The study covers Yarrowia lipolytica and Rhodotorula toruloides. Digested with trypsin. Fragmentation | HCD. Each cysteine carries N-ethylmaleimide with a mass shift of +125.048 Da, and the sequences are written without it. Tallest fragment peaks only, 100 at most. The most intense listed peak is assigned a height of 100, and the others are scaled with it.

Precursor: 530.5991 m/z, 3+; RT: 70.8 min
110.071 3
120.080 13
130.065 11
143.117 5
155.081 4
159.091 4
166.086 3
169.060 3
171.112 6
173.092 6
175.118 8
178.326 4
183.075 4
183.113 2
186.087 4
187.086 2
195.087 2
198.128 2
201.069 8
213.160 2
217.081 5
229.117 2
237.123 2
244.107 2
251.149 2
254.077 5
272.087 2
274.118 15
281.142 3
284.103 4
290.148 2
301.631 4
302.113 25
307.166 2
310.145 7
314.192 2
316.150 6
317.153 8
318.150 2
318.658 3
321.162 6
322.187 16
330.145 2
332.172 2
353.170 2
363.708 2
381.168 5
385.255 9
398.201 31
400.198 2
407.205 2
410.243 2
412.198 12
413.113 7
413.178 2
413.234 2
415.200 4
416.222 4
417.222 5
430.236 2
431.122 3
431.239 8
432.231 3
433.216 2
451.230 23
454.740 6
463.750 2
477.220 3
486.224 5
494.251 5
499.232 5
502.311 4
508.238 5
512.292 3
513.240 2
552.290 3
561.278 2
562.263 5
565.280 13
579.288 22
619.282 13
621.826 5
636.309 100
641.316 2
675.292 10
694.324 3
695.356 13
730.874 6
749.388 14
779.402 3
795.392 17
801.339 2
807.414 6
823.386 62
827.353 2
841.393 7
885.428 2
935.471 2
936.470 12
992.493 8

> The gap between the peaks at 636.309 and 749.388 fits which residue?
Here the gap is 113.079, a match for leucine or isoleucine (L/I) with its residue mass of 113.084.

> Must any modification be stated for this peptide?
No, there is none to report.

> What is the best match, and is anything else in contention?
EAFLHGWIGQEFR, very strong

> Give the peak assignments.
  110.071 imm H
  120.080 imm F
  143.117 int(IG-CO)
  159.091 imm W
  171.112 int(IG)
  173.092 a2
  175.118 y1
  183.075 b2-H2O
  186.087 int(GQ)
  195.087 int(HG)
  244.107 int(GW)
  251.149 int(LH)
  281.142 y4-H2O 2+
  290.148 y4 2+
  310.145 y5-NH3 2+
  318.658 y5 2+
  322.187 y2
  330.145 b3-H2O
  381.168 int(HGW)
  412.198 b7-H2O 2+
  433.216 y3-H2O
  451.230 y3
  494.251 int(LHGW)
  561.278 y4-H2O
  562.263 y4-NH3
  565.280 y9 2+
  579.288 y4
  619.282 y5-NH3
  621.826 y10 2+
  636.309 y5
  695.356 y11 2+
  730.874 y12 2+
  749.388 y6
  795.392 precursor 2+
  823.386 b7-H2O
  841.393 b7
  935.471 y7
  936.470 b8-H2O
  992.493 y8